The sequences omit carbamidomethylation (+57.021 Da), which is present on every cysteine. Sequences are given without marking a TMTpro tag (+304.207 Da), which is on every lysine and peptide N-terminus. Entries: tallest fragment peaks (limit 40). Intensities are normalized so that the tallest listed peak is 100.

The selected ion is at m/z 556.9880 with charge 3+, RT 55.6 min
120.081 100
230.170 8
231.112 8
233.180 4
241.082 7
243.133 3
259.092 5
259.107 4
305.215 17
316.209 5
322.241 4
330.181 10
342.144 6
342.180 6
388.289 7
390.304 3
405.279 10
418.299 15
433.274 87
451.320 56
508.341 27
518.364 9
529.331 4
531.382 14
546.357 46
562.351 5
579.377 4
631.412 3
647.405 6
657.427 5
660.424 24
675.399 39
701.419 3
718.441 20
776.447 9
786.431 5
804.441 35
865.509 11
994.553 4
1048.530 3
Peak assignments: 451.320 -> y1 | 508.341 -> y2 | 718.441 -> y4 | 865.509 -> y5 | 994.553 -> y6 | 433.274 -> b1 | 546.357 -> b2 | 675.399 -> b3 | 804.441 -> b4 | 1048.530 -> b6 | 701.419 -> y4-NH3 | 529.331 -> b2-NH3 | 786.431 -> b4-H2O | 405.279 -> a1 | 518.364 -> a2 | 647.405 -> a3 | 776.447 -> a4 | 241.082 -> internal EE-H2O | 243.133 -> internal IE | 259.092 -> internal EE | 120.081 -> imm(F) | 305.215 -> cleaved tag
Assignment: QIEEFN[Ammonia-loss]IGK
Posterior probability: 75%
Alternatives: none of these - 25%
Neutral mass: 1667.942 Da

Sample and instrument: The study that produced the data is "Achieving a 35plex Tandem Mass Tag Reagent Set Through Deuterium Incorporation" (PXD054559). In terms of species, the sample is from Homo sapiens. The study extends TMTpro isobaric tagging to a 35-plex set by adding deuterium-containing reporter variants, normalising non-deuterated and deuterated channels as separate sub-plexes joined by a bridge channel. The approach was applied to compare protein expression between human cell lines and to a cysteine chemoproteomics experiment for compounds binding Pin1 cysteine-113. Recorded for this sample: material: cells. The digesting enzyme was trypsin. The fragments were produced by HCD.